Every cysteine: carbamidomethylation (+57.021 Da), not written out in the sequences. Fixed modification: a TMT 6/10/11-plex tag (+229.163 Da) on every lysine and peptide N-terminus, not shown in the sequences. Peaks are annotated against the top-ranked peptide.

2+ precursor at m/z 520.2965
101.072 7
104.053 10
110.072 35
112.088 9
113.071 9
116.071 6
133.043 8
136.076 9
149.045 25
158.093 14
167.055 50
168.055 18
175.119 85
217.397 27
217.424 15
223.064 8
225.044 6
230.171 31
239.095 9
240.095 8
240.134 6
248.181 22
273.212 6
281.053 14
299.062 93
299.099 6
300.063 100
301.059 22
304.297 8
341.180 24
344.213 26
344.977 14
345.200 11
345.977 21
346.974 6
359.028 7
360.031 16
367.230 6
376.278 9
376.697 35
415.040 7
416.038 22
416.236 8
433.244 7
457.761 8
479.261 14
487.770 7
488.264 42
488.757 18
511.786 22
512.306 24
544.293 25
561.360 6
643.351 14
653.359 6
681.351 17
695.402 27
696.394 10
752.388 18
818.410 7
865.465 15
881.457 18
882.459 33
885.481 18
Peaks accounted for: 175.119: y1, 695.402: y6, 345.200: b1, 416.236: b2, 544.293: b3, 681.351: b4, 341.180: b4(2+), 752.388: b5, 376.697: b5(2+), 865.465: b6, 433.244: b6(2+), 158.093: y1-NH3, 653.359: a4, 511.786: parent-NH3(2+), 101.072: imm(Q), 110.072: imm(H), 112.088: imm(R-NH3), 230.171: intact tag
Sequence: DAQHALR
Posterior probability: 95%
Error: +1.1 ppm; Share of listed intensity explained: 32%; Protein: Replication factor C subunit 3 (Rfc3, F7F7G0); Residues: 143-149; Species: Rattus norvegicus; Precursor neutral mass: 1038.578 Da; Residues the ladder does not order: none

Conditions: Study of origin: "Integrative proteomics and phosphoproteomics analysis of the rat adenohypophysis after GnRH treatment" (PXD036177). The sample material stems from Rattus norvegicus. Experimental condition: material: adenohypophysis; multiplexed conditions: negative control and GnRH (gonadorelin) treated. Cleavage enzyme: trypsin. The spectra come from Q Exactive HF, and fragmentation was by HCD.